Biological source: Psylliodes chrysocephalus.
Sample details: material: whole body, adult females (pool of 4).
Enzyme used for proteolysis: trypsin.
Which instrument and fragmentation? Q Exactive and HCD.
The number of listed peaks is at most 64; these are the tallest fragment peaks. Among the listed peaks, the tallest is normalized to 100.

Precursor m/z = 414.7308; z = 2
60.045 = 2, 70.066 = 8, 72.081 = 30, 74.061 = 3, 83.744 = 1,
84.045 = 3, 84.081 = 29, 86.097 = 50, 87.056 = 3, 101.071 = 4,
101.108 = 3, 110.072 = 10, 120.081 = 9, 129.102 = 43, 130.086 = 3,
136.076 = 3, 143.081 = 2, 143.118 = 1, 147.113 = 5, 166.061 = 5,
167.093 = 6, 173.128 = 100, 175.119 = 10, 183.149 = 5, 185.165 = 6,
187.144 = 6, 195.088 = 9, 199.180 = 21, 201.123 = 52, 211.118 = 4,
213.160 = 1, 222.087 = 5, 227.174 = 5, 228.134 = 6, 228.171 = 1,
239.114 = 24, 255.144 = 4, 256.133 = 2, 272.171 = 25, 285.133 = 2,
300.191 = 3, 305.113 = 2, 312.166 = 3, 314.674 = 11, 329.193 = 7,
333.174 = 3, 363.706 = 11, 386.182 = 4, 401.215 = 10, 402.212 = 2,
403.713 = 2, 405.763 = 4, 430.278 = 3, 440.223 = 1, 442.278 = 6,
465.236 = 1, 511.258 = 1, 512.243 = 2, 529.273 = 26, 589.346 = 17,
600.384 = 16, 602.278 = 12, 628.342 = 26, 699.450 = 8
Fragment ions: 175.12 y1 +R | 272.17 y2 +P | 401.22 y3 +E | 529.27 y4 +Q | 628.34 y5 +V | 314.67 y5 2+ | 201.12 b2 +SL | 300.19 b3 +V | 255.14 y2-NH3 | 511.26 y4-H2O | 512.24 y4-NH3 | 256.13 y4-H2O 2+ | 60.05 a1 | 173.13 a2 | 185.17 internal LV-CO | 213.16 internal LV | 228.13 internal VQ | 70.07 immonium P | 72.08 immonium V | 84.05 immonium E-H2O | 86.10 immonium L/I | 101.07 immonium Q
Peptide call: SLVQEPR
Confidence: very strong
Modifications: none
Molecular formula: C35H61N11O12
Mass error: -3.7 ppm
Cleavages seen: 5 of 6
From protein: T-complex protein 1 subunit epsilon (PSYICH_LOCUS14974, A0A9P0GH00)
Organism: Psylliodes chrysocephalus
Order not shown by the fragments: S1-L2